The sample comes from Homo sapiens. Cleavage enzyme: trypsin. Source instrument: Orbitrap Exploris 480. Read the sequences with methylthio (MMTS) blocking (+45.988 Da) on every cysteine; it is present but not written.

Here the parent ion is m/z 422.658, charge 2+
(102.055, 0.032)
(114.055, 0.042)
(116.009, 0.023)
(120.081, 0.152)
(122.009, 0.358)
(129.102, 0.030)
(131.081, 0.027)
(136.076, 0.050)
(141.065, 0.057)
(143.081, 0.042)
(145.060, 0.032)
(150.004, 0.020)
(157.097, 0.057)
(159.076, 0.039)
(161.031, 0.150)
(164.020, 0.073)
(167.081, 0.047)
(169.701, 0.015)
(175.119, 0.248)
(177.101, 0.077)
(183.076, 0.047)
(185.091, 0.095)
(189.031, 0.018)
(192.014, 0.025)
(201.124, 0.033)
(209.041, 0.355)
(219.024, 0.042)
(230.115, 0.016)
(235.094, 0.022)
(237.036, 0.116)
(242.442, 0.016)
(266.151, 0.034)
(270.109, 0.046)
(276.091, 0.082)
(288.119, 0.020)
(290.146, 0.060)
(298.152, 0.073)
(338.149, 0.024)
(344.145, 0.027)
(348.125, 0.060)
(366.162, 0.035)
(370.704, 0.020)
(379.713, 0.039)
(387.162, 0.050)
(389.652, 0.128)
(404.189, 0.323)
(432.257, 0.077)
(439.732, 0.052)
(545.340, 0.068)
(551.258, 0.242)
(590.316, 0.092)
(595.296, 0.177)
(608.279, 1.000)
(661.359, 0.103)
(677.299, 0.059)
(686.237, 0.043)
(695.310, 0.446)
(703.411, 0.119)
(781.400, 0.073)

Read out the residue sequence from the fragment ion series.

Precursor m/z 422.658 at 2+ works out to 843.301 Da neutral mass.

From the C-terminus, the y series, with water plus one proton (19.018) as its origin:
y1 175.119: +156.101 = R
y2 290.146: +115.027 = D
y3 404.189: +114.043 = N
y4 551.258: +147.069 = F
y5 608.279: +57.021 = G
y6 695.310: +87.031 = S
Beyond the last y ion, up to the whole peptide (MH+): 149.00 = C(+45.99)

CSGFNDR matches; calculated mass 843.300 Da.

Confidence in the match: 99%
Labelled peaks:
- y(1), 175.119
- y(2), 290.146
- y(3), 404.189
- y(4), 551.258
- y(5), 608.279
- y(6), 695.310
- b(2), 237.036
- y(3)-NH3, 387.162
- y(6)-H2O, 677.299
- b(2)-H2O, 219.024
- a(1), 122.009
- a(2), 209.041
- internal SG, 145.060
- imm. F, 120.081